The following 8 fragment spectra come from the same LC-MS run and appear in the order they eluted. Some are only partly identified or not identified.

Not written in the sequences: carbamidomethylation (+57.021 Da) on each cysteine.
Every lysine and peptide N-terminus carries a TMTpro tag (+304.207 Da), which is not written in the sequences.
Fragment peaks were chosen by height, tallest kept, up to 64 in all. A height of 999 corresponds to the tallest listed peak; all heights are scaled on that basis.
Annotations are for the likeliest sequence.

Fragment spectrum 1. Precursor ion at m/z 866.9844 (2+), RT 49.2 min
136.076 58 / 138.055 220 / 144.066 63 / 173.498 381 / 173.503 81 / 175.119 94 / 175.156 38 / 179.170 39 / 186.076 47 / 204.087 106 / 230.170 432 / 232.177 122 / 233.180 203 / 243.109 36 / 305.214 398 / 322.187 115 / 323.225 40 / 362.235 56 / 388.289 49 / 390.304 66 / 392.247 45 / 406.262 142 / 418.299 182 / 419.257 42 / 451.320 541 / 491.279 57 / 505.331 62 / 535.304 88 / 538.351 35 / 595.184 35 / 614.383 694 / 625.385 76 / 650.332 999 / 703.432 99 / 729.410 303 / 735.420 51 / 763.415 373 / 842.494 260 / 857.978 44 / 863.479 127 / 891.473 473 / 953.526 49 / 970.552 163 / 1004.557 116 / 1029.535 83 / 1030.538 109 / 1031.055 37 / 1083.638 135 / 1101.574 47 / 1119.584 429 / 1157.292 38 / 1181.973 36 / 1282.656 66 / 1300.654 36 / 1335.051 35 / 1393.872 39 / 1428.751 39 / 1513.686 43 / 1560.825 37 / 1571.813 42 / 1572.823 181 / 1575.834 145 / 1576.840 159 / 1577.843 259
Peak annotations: [(451.32, "y1"), (614.38, "y2"), (729.41, "y3"), (842.49, "y4"), (970.55, "y5"), (1083.64, "y6"), (406.26, "b1"), (535.30, "b2"), (650.33, "b3"), (763.42, "b4"), (891.47, "b5"), (1004.56, "b6"), (1119.58, "b7"), (1282.66, "b8"), (953.53, "y5-NH3"), (1101.57, "b7-H2O"), (735.42, "a4"), (863.48, "a5"), (857.98, "p-H2O^2"), (136.08, "imm. Y"), (305.21, "tag ion")]
Proposed peptides:
1. TEDIQLDYK (0.99)
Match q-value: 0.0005 | Species: Rattus norvegicus | Order not fixed by the main ion series: none

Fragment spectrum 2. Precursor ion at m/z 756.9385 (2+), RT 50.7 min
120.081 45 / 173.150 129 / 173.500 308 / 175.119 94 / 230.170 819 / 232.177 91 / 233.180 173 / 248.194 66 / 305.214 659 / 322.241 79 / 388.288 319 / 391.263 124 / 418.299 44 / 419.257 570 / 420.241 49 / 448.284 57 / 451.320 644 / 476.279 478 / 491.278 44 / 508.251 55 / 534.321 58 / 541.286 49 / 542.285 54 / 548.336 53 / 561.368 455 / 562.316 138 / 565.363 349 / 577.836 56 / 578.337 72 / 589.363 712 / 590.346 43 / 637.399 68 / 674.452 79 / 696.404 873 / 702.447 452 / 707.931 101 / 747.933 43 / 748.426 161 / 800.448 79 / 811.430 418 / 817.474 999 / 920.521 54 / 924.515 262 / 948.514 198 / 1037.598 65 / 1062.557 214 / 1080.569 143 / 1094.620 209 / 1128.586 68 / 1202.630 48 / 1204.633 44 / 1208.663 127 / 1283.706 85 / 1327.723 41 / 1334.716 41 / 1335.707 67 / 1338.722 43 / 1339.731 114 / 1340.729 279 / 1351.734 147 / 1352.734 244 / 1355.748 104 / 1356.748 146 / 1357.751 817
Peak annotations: [(451.32, "y1"), (565.36, "y2"), (696.40, "y3"), (811.43, "y4"), (924.52, "y5"), (1037.60, "y6"), (1094.62, "y7"), (419.26, "b1"), (476.28, "b2"), (589.36, "b3"), (702.45, "b4"), (817.47, "b5"), (948.51, "b6"), (1062.56, "b7"), (548.34, "y2-NH3"), (800.45, "b5-NH3"), (391.26, "a1"), (448.28, "a2"), (561.37, "a3"), (674.45, "a4"), (920.52, "a6"), (747.93, "p-H2O^2"), (748.43, "p-NH3^2"), (305.21, "tag ion")]
Proposed peptides:
1. NGLLDMNK (0.99)
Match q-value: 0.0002 | Order not fixed by the main ion series: none

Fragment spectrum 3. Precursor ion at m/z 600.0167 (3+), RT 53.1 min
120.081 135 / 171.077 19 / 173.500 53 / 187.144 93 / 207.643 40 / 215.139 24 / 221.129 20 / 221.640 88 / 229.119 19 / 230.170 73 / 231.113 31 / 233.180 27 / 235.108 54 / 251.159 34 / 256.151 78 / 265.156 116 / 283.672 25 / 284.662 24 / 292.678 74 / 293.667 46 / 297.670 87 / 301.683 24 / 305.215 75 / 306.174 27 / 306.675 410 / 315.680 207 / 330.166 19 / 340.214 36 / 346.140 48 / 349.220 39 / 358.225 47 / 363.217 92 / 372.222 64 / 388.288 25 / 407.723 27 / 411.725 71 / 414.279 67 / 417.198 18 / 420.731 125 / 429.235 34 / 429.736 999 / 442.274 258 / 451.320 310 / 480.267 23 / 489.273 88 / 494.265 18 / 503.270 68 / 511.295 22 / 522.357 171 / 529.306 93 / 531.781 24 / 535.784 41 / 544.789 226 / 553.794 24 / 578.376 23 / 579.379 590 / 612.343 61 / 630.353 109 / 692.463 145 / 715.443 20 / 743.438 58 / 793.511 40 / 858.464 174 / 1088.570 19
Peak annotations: [(451.32, "y1"), (522.36, "y2"), (579.38, "y3"), (692.46, "y4"), (793.51, "y5"), (442.27, "b1"), (221.64, "b1^2"), (529.31, "b2"), (265.16, "b2^2"), (630.35, "b3"), (315.68, "b3^2"), (743.44, "b4"), (372.22, "b4^2"), (858.46, "b5"), (429.74, "b5^2"), (503.27, "b6^2"), (553.79, "b7^2"), (511.30, "b2-H2O"), (256.15, "b2-H2O^2"), (612.34, "b3-H2O"), (306.68, "b3-H2O^2"), (363.22, "b4-H2O^2"), (420.73, "b5-H2O^2"), (494.27, "b6-H2O^2"), (1088.57, "b7-H2O"), (544.79, "b7-H2O^2"), (414.28, "a1"), (715.44, "a4"), (187.14, "TL-CO internal"), (215.14, "TL internal"), (229.12, "LD internal"), (330.17, "TLD internal"), (417.20, "STLD internal"), (120.08, "imm. F"), (305.22, "tag ion")]
Proposed peptides:
1. HSTLDFTLGAK (0.99)
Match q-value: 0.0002 | Order not fixed by the main ion series: none

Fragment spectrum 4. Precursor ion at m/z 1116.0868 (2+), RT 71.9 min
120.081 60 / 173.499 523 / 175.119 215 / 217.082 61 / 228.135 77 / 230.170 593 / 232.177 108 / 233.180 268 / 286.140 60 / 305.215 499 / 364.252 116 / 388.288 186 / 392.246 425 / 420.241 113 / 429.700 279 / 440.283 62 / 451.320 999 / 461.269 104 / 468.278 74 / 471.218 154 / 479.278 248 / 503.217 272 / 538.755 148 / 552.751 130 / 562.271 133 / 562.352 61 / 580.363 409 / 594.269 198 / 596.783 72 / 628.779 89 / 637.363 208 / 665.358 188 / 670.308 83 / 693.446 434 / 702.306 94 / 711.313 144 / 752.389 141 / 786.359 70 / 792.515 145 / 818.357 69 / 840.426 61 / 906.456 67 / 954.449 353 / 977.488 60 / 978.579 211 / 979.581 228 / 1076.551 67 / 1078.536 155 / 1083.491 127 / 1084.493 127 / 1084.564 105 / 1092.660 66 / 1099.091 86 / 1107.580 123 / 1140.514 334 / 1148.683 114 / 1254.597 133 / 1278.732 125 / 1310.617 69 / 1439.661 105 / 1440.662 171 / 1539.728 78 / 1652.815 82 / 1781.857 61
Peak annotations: [(451.32, "y1"), (580.36, "y2"), (693.45, "y3"), (792.52, "y4"), (978.58, "y6"), (1148.68, "y8"), (392.25, "b1"), (479.28, "b2"), (665.36, "b3"), (752.39, "b4"), (954.45, "b6"), (1083.49, "b7"), (1140.51, "b8"), (1310.62, "b10"), (1439.66, "b11"), (562.35, "y2-H2O"), (461.27, "b2-H2O"), (364.25, "a1"), (637.36, "a3"), (1107.58, "p-NH3^2"), (228.14, "GIG internal"), (286.14, "GEV internal"), (305.22, "tag ion"), (979.58, "y6 13C"), (1084.49, "b7 13C"), (1440.66, "b11 13C")]
Proposed peptides:
1. SSWSSDEGIGEVLEK (0.99)
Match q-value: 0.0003 | Order not fixed by the main ion series: S5-D6

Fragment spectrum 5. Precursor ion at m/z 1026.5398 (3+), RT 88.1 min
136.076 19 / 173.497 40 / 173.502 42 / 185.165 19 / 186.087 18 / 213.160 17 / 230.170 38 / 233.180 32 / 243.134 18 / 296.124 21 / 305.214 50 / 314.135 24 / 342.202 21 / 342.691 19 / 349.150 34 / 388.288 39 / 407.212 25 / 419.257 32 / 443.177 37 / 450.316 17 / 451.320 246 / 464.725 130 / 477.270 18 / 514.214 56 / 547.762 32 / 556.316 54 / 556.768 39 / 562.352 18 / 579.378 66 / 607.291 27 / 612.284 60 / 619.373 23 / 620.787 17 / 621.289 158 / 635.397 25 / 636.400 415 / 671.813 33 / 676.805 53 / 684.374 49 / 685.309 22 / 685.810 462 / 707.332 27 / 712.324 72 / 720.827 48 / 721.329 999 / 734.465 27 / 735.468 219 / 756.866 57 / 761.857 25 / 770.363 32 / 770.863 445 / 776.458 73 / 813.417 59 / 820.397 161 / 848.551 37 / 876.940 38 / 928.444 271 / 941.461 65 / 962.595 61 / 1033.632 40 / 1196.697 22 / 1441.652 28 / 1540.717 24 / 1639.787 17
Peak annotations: [(451.32, "y1"), (579.38, "y2"), (636.40, "y3"), (735.47, "y4"), (848.55, "y5"), (962.60, "y6"), (1033.63, "y7"), (1196.70, "y8"), (419.26, "b1"), (556.32, "b2"), (684.37, "b3"), (342.69, "b3^2"), (813.42, "b4"), (407.21, "b4^2"), (928.44, "b5"), (464.73, "b5^2"), (556.77, "b7^2"), (621.29, "b8^2"), (685.81, "b9^2"), (1441.65, "b10"), (721.33, "b10^2"), (1540.72, "b11"), (770.86, "b11^2"), (1639.79, "b12"), (820.40, "b12^2"), (876.94, "b13^2"), (941.46, "b14^2"), (562.35, "y2-NH3"), (619.37, "y3-NH3"), (547.76, "b7-H2O^2"), (612.28, "b8-H2O^2"), (676.81, "b9-H2O^2"), (712.32, "b10-H2O^2"), (761.86, "b11-H2O^2"), (185.17, "VL-CO internal"), (186.09, "AN internal"), (213.16, "VL internal"), (243.13, "LE internal"), (296.12, "PSE-H2O internal"), (314.14, "PSE internal"), (342.20, "VLE internal"), (349.15, "YAN internal"), (443.18, "PSEE internal"), (514.21, "PSEEA internal"), (136.08, "imm. Y"), (305.21, "tag ion")]
Proposed peptides:
1. NHQEDPSEEAVVLEYANLVGQK (0.99)
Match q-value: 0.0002 | Species: Rattus norvegicus | Order not fixed by the main ion series: P6-S7

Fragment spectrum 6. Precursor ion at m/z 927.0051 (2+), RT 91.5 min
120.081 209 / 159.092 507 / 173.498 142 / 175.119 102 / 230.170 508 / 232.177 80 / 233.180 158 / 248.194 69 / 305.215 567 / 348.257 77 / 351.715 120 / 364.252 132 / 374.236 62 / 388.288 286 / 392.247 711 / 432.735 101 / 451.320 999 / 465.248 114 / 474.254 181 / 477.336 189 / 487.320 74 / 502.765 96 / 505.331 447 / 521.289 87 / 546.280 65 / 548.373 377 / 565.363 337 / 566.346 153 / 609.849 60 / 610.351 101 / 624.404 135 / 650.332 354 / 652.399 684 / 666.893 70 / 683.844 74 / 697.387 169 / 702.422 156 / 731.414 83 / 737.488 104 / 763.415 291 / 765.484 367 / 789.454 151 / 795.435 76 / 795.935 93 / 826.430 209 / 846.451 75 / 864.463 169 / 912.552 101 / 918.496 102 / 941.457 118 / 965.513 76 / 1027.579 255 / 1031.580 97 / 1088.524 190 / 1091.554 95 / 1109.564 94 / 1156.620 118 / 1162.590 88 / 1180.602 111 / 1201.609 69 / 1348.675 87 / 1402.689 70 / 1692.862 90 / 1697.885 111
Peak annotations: [(451.32, "y1"), (566.35, "y2"), (697.39, "y3"), (826.43, "y4"), (941.46, "y5"), (1088.52, "y6"), (1201.61, "y7"), (1348.68, "y8"), (392.25, "b1"), (505.33, "b2"), (652.40, "b3"), (765.48, "b4"), (912.55, "b5"), (1027.58, "b6"), (1156.62, "b7"), (1402.69, "b9"), (487.32, "b2-H2O"), (364.25, "a1"), (477.34, "a2"), (624.40, "a3"), (737.49, "a4"), (918.50, "p-NH3^2"), (120.08, "imm. F"), (305.22, "tag ion")]
Proposed peptides:
1. SIFIFDEMDK (0.50)
2. SLFLFDEMDK (0.50)
Mass alone cannot separate the I and L versions.
Further peaks fit a co-eluting peptide: SEEITTGSAWFSFLESHNK (3+), giving b2 521.29, y2 565.36, b3 650.33, y3 702.42, b4 763.42, y4 789.45, b5 864.46, b6 965.51, y6 1031.58, b8 1109.56, b9 1180.60

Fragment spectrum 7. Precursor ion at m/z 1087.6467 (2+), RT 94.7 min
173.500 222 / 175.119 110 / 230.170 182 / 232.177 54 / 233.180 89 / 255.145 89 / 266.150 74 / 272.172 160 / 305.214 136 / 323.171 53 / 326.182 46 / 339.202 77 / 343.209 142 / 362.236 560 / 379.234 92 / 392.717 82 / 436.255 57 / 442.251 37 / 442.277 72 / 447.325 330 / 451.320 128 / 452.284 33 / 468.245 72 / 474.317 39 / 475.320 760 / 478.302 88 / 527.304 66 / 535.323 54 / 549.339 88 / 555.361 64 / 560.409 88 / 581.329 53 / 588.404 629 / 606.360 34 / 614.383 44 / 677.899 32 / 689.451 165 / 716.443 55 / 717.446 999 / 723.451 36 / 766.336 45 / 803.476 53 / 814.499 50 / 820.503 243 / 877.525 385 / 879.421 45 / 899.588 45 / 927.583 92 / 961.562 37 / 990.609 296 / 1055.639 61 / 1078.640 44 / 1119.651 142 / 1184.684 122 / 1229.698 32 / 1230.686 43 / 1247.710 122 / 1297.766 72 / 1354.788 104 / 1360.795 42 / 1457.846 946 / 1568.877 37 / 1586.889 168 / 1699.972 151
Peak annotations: [(175.12, "y1"), (272.17, "y2"), (343.21, "y3"), (442.28, "y4"), (555.36, "y5"), (723.45, "y7"), (820.50, "y8"), (877.53, "y9"), (990.61, "y10"), (1119.65, "y11"), (1247.71, "y12"), (1360.80, "y13"), (1457.85, "y14"), (1586.89, "y15"), (1699.97, "y16"), (362.24, "b1"), (475.32, "b2"), (588.40, "b3"), (717.45, "b4"), (814.50, "b5"), (927.58, "b6"), (1055.64, "b7"), (1184.68, "b8"), (1297.77, "b9"), (1354.79, "b10"), (255.15, "y2-NH3"), (326.18, "y3-NH3"), (803.48, "y8-NH3"), (1229.70, "y12-H2O"), (1230.69, "y12-NH3"), (1568.88, "y15-H2O"), (447.33, "a2"), (560.41, "a3"), (689.45, "a4"), (899.59, "a6"), (1078.64, "p-H2O^2"), (266.15, "PPA internal"), (323.17, "GPPA internal"), (339.20, "PLQ internal"), (379.23, "PPAL internal"), (452.28, "PALVA internal"), (468.25, "EPLQ internal"), (478.30, "PPALV internal"), (549.34, "PPALVA internal"), (581.33, "PLQEL internal"), (305.21, "tag ion")]
Proposed peptides:
1. GILEPLQELGPPALVAPR (0.99)
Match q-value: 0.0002 | Species: Rattus norvegicus | Order not fixed by the main ion series: P12-A13

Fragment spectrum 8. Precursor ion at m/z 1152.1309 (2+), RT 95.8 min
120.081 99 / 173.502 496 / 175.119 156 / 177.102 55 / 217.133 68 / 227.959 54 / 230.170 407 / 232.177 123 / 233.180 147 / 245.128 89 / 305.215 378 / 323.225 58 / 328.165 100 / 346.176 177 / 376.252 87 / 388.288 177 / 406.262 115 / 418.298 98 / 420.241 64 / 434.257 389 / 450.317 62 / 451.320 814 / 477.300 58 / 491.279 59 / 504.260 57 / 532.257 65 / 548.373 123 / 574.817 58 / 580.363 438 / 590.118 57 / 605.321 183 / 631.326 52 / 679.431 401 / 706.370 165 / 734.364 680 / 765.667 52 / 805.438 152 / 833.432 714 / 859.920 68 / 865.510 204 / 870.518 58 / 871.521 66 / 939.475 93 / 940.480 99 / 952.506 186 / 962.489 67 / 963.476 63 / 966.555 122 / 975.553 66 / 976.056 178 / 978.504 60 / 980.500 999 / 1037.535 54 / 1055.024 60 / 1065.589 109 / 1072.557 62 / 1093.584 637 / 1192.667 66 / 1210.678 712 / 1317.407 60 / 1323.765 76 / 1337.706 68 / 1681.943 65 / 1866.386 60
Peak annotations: [(451.32, "y1"), (580.36, "y2"), (679.43, "y3"), (865.51, "y4"), (966.56, "y5"), (1210.68, "y7"), (1323.77, "y8"), (434.26, "b1"), (491.28, "b2"), (605.32, "b3"), (734.36, "b4"), (833.43, "b5"), (980.50, "b6"), (1093.58, "b7"), (1337.71, "b9"), (1192.67, "y7-H2O"), (962.49, "b6-H2O"), (963.48, "b6-NH3"), (406.26, "a1"), (706.37, "a4"), (805.44, "a5"), (952.51, "a6"), (1065.59, "a7"), (217.13, "PF-CO internal"), (245.13, "PF internal"), (328.17, "PFT-H2O internal"), (346.18, "PFT internal"), (532.26, "PFTW internal"), (631.33, "PFTWV internal"), (120.08, "imm. F"), (305.22, "tag ion")]
Proposed peptides:
1. EGNEVFLPFTWVEK (0.99)
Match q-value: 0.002 | Order not fixed by the main ion series: P8-F9

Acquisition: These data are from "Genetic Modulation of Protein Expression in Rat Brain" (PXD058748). The sample is from Rattus norvegicus. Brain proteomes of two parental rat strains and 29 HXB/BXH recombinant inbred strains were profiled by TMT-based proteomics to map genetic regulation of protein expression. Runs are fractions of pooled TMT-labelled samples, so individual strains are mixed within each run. Sample conditions: material: whole brain. Digestion protease: trypsin. These are HCD spectra acquired on Orbitrap Fusion.